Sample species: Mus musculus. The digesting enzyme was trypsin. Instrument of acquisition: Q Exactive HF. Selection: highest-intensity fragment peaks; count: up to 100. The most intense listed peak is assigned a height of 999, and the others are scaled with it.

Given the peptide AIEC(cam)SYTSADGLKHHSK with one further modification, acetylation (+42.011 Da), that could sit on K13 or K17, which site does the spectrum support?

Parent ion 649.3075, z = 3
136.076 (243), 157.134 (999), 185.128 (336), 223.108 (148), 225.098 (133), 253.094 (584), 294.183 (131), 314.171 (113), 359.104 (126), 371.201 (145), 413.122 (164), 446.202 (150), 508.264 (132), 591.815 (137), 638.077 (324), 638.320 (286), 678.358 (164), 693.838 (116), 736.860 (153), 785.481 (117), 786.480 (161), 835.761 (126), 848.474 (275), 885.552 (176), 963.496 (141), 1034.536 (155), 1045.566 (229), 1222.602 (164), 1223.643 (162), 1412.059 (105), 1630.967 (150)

K13 is the site: AIEC(cam)SYTSADGLK(ac)HHSK. The ions y3 at 371.201 and y4 at 508.264 fit K13 and not K17.

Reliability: 99%
Annotated peaks: {"a2": 157.13, "b2": 185.13, "y7": 848.47, "Y immonium": 136.08, "y11": 1222.60, "y5": 678.36, "y9": 1034.54, "y13 2+": 736.86, "y3": 371.20, "y8": 963.50, "int HS": 225.10, "y4": 508.26, "b3": 314.17}